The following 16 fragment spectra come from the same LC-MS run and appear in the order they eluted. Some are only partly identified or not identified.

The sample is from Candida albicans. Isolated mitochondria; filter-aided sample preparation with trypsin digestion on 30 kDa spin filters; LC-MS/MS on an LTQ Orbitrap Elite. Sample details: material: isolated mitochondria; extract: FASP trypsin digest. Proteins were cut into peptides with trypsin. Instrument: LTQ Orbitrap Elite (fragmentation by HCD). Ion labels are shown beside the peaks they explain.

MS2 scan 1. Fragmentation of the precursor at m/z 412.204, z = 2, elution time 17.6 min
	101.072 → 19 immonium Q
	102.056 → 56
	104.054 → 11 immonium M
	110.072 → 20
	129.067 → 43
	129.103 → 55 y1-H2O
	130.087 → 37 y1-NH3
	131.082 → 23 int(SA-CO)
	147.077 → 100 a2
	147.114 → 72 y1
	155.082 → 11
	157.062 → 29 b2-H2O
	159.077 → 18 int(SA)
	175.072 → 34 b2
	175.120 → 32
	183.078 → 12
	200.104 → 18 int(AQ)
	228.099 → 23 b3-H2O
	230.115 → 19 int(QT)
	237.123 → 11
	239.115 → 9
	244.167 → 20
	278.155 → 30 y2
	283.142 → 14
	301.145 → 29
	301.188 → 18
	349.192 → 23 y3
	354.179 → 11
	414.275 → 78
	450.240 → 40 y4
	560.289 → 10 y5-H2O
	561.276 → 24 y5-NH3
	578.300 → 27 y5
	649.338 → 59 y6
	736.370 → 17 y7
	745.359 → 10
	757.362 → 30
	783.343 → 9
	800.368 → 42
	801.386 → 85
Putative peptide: SSAQTAMK - near certain, 99%
From protein: Small ribosomal subunit protein mS35 (CAALFM_C103280WA, Q5AI30); Residues whose order the peaks leave open: none

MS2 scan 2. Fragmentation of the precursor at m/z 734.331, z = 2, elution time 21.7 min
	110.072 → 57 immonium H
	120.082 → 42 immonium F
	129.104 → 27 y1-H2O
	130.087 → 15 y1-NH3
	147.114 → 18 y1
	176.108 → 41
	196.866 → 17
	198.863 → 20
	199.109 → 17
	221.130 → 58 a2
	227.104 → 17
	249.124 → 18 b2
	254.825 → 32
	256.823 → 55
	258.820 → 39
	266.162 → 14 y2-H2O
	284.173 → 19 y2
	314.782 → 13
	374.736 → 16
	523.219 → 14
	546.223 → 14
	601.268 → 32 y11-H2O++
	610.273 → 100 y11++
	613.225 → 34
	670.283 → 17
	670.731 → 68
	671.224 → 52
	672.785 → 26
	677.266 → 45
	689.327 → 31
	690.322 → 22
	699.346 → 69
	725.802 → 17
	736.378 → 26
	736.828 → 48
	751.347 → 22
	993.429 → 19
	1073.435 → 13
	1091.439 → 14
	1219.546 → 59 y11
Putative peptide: FTPENGGETQTHK, carrying a sodium ion in place of a proton (+21.982 Da) at an undetermined site - toss-up, 40%

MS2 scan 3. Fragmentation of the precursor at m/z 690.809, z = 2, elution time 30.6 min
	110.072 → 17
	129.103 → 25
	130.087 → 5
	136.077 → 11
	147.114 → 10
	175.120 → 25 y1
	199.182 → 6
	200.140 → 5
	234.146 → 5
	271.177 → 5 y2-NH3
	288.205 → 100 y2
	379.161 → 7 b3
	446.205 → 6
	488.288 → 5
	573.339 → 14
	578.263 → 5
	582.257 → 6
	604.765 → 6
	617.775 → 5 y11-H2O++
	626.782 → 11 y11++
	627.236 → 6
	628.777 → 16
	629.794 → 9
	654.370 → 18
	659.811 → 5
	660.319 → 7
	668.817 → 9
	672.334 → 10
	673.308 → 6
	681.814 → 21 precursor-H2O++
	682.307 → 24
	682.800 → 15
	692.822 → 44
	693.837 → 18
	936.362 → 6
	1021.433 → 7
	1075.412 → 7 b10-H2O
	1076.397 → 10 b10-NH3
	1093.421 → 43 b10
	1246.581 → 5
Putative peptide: QLDNEQGNGDLR with a sodium ion in place of a proton (+21.982 Da); the site is not settled - long shot, 30%

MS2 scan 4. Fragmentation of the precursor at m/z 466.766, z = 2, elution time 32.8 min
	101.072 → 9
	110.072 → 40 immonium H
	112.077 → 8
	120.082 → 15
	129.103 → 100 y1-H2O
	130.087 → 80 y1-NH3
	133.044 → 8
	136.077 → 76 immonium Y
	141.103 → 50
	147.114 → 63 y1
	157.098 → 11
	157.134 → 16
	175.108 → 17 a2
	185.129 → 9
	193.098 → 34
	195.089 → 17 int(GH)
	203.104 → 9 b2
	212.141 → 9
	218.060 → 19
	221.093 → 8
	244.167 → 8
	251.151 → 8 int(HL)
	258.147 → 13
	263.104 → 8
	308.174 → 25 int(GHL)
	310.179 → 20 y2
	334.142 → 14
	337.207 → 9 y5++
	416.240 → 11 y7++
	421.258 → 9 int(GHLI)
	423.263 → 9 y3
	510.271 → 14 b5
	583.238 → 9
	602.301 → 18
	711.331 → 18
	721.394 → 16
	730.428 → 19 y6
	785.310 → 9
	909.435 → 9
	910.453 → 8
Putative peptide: TTGHLIYK - near certain, 99%
From protein: Elongation factor 1-alpha 1 (TEF1, P0CY35); Residues whose order the peaks leave open: H4-L5

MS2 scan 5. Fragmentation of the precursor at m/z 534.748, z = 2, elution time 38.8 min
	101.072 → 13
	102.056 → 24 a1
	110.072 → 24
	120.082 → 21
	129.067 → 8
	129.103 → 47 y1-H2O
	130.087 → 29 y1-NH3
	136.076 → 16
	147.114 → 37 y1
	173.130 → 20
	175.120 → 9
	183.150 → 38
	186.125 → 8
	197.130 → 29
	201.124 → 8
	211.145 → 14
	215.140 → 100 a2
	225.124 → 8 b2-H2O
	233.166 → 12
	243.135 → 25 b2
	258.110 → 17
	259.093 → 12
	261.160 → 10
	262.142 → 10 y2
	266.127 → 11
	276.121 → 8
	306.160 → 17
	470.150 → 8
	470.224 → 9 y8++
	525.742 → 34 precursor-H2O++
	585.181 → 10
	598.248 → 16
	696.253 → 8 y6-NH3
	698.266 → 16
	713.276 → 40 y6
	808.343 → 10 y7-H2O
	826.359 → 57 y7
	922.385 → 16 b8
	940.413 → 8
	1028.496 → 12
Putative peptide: ELLDEANDK + a sodium ion in place of a proton (+21.982 Da) (site open) - very likely, 90%
From protein: Mitochondrial outer membrane protein OM14 C-terminal domain-containing protein (CAALFM_C101490WA, Q5A8Z9)

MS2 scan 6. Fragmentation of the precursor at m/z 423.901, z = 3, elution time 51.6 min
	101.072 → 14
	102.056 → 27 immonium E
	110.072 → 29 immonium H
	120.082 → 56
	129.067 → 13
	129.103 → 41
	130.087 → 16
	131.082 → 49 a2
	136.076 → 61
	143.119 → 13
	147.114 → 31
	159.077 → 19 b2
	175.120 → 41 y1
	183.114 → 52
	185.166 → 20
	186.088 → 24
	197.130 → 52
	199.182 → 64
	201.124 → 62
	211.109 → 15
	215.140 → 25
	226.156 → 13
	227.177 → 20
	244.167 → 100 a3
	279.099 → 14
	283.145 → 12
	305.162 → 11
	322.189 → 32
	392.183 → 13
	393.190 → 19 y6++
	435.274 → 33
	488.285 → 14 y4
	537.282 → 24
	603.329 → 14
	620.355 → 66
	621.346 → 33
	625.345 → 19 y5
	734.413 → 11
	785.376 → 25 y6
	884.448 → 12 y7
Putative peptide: SALLVC[+57.0215]HEALR with an M+1 precursor - near certain, 99%
From protein: Nuclear pore protein (CAALFM_C201220WA, A0A1D8PGB0); Residues whose order the peaks leave open: S1-A2, E8-L10

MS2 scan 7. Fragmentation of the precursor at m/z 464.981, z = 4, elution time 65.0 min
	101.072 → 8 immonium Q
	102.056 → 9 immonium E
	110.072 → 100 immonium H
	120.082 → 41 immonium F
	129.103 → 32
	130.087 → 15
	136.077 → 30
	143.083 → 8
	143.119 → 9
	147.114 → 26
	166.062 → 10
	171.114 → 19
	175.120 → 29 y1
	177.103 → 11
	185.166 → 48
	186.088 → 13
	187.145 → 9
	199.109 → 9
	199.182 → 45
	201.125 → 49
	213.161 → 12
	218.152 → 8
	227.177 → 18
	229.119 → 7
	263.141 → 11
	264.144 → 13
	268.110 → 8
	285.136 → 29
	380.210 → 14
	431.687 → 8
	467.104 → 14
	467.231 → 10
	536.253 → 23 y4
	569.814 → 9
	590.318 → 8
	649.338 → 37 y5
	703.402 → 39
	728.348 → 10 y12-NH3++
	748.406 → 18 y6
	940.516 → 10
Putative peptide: VFHQLC[+57.0215]GEHVLTMER with an M+1 precursor - likely, 80%

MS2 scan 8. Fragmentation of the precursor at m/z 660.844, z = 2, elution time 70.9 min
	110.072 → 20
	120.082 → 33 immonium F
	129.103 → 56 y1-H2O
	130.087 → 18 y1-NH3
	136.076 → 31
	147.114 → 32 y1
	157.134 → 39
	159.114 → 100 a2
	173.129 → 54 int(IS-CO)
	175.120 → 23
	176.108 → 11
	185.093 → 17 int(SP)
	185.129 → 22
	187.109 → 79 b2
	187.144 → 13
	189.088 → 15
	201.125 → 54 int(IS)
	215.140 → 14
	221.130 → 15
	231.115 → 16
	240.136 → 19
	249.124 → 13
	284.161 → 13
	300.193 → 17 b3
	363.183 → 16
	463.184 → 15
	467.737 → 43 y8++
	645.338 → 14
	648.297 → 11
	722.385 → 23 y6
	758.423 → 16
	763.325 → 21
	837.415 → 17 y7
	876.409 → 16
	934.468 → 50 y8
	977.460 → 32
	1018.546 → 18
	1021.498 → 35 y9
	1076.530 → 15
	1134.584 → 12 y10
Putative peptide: SVISPDSFQNVK - near certain, 99%
From protein: Rho family GTPase (RAC1, A0A1D8PDV5); Residues whose order the peaks leave open: S1-V2, S7-V11

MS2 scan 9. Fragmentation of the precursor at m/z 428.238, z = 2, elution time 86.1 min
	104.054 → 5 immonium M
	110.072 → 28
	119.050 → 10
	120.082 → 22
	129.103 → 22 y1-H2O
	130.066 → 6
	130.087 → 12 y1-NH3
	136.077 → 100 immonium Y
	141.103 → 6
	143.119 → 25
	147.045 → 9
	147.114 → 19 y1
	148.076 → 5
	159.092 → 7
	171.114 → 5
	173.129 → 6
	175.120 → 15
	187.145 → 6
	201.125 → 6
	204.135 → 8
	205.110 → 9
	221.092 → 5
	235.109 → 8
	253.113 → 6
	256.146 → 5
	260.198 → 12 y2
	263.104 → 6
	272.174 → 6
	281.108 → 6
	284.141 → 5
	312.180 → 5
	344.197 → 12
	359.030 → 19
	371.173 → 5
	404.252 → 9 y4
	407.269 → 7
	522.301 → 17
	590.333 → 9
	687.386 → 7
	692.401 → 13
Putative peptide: YMRSGIK with an M+1 precursor - long shot, 25%

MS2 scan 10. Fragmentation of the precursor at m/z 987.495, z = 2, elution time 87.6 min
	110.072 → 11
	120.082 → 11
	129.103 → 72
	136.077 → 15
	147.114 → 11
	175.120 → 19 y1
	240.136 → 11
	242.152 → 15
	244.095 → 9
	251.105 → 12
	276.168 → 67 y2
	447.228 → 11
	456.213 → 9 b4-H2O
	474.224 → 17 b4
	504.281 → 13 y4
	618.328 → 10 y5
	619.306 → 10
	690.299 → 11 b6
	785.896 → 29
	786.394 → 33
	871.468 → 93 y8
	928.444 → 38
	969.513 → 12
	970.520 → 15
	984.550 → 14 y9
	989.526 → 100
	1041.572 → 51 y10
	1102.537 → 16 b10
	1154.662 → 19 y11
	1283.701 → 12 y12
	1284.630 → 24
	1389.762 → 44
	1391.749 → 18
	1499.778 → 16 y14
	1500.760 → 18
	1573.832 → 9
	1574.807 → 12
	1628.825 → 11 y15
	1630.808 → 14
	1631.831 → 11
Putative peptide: SEKESEELGLPGVNLDTR with an M+1 precursor - very likely, 90%
From protein: Aspartate--tRNA ligase, cytoplasmic (DPS1-1, Q59UF7); Residues whose order the peaks leave open: S1-K3, S5-E6, P11-V13, L15-D16

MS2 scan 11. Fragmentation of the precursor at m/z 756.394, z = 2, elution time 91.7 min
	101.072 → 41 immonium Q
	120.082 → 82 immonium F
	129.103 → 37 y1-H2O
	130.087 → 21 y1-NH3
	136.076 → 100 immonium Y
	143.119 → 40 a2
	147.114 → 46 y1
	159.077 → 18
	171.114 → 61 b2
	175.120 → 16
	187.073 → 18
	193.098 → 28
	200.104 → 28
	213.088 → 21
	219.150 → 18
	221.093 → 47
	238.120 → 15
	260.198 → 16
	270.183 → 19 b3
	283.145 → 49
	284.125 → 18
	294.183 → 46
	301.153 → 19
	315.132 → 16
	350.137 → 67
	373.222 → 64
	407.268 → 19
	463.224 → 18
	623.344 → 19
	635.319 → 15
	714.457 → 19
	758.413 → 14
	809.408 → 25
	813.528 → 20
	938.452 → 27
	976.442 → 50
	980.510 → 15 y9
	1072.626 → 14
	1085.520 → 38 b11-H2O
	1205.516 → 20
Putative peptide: AVVFDTN[+0.9840]GGQLVYK - long shot, 35%

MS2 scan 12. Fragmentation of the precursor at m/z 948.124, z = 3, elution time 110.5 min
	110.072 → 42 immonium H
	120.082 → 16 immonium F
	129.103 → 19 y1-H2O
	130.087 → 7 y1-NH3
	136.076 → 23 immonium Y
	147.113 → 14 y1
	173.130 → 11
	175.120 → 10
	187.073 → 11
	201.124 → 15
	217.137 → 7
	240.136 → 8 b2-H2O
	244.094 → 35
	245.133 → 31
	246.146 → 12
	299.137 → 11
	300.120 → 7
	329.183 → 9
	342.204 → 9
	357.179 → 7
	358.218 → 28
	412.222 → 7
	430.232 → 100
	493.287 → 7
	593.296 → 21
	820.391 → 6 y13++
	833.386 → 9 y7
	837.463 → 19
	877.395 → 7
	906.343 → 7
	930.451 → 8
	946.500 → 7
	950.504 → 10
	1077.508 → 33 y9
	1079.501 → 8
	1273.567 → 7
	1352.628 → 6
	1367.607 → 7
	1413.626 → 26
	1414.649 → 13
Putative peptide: EKIHFFEDVGYYHVPFTNC[+57.0215]PVDK with an M+1 precursor - toss-up, 60%

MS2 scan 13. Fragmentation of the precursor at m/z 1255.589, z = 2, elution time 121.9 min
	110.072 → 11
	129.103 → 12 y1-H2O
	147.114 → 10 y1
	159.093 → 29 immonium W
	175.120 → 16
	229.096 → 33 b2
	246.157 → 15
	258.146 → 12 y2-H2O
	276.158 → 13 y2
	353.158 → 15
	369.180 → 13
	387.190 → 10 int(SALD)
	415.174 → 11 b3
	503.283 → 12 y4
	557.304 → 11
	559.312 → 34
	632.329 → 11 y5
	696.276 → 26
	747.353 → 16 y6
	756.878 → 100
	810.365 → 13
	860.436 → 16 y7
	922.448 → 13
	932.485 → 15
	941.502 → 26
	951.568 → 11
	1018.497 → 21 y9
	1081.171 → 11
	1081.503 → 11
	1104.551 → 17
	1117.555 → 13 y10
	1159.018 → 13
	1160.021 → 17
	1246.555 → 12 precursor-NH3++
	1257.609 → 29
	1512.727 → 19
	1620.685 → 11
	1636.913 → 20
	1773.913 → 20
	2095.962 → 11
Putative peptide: NNWTDKDEQNFVSALDENLEK with an M+1 precursor - very likely, 95%
From protein: Vacuolar transporter chaperone (VTC3, A0A1D8PSJ6); Residues whose order the peaks leave open: T4-F11, S13-A14, N18-L19

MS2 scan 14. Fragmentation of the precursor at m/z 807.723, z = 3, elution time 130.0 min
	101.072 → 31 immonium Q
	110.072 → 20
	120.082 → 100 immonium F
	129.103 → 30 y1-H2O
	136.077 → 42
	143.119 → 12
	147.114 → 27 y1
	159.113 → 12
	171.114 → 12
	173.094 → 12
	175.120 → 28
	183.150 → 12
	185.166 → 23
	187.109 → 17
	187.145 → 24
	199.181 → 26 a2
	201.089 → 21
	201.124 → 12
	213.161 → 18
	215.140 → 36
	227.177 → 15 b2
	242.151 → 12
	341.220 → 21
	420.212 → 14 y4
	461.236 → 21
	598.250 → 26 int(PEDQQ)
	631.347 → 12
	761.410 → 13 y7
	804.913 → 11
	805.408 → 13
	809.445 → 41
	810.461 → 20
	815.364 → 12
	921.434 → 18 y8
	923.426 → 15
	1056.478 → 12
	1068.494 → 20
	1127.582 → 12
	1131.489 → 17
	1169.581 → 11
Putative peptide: ILPEDQQPC[+57.0215]TAVFC[+57.0215]EVIDASK with an M+1 precursor - very likely, 85%
From protein: Mitofusin (FZO1, Q59P94); Residues whose order the peaks leave open: P3-F13, E15-I17, D18-S20

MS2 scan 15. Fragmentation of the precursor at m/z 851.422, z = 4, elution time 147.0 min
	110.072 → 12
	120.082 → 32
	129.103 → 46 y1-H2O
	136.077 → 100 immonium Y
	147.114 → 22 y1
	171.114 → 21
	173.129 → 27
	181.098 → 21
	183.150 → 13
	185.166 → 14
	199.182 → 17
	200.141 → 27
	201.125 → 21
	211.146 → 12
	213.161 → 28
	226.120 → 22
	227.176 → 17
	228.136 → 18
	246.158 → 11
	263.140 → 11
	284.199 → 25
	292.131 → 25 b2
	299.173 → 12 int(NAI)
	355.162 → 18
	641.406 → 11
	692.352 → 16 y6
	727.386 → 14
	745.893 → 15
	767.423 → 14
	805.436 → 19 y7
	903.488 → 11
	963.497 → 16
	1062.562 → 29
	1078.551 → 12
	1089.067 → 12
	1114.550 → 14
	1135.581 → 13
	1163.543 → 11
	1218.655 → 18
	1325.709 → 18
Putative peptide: YQEYLSNKDEDVVEDIKETNAILSELSEK with an M+1 precursor - toss-up, 55%

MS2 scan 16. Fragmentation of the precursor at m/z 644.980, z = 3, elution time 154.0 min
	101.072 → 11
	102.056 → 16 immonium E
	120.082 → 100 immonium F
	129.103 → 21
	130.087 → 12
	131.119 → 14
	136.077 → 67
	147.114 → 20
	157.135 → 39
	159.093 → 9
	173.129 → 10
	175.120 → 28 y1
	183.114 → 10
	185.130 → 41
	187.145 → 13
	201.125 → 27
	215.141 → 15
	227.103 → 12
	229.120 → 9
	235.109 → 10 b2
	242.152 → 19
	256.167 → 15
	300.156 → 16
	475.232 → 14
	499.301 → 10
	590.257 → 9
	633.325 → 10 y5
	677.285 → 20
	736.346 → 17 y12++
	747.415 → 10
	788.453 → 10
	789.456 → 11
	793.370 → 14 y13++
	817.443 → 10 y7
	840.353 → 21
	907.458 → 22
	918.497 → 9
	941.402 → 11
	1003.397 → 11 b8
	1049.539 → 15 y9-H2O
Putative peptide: FSINPFC[+57.0215]DIALEESLR, carrying a sodium ion in place of a proton (+21.982 Da) at an undetermined site - toss-up, 40%